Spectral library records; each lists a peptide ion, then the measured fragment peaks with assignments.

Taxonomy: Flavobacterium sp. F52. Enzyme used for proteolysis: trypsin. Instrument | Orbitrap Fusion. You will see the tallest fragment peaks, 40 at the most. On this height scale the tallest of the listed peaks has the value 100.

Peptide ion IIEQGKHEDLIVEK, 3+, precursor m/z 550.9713
258.147 <14> y2-H2O+; 292.105 <22>; 310.113 <10>; 375.222 <11> y3+;
391.175 <11>; 464.750 <14>; 465.254 <17>; 484.751 <19>;
491.763 <15> y8++; 516.285 <13>; 520.759 <15>; 525.760 <11> b9++;
536.704 <11>; 539.303 <19>; 541.764 <19>; 542.260 <29>;
542.784 <10>; 552.762 <9>; 552.796 <10>; 582.301 <13> b10++;
584.320 <12> y10++; 609.332 <11>; 618.342 <13>; 639.341 <12> y11-H2O++;
639.834 <23> y11-NH3++; 648.349 <17> y11++; 692.362 <10>; 695.350 <10>;
702.368 <11>; 703.863 <40> y12-H2O++; 710.379 <57>; 712.869 <100> y12++;
717.412 <11>; 769.408 <69> y13++; 791.435 <24>; 793.422 <9>;
809.447 <23>; 845.453 <11> y7+; 937.437 <9>; 983.513 <10>
Match confidence: firm, 99%

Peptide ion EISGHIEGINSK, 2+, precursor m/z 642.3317
215.143 <8>; 283.141 <6>; 348.189 <11> y3+; 449.243 <11> y8++;
477.754 <13> y9++; 478.242 <17>; 496.252 <12> a5+; 501.249 <10>;
506.235 <13> b5-H2O+; 512.759 <7> y10-NH3++; 518.291 <16> y5+; 521.268 <47> y10++;
524.244 <25> b5+; 558.267 <14>; 558.763 <16>; 577.807 <12> y11++;
581.267 <6>; 589.280 <9>; 619.322 <7> b6-H2O+; 624.319 <7>;
624.815 <13>; 629.323 <7> y6-H2O+; 633.326 <100> precursor-H2O++; 637.328 <13> b6+;
647.333 <32> y6+; 702.361 <6>; 748.360 <7> b7-H2O+; 760.418 <32> y7+;
766.372 <10> b7+; 805.380 <6> b8-H2O+; 808.392 <6>; 808.416 <6>;
823.391 <12> b8+; 897.473 <9> y8+; 936.481 <6> b9+; 937.482 <9> y9-NH3+;
954.497 <14> y9+; 1001.479 <19>; 1041.531 <30> y10+; 1050.523 <7> b10+
Match confidence: firm, 99%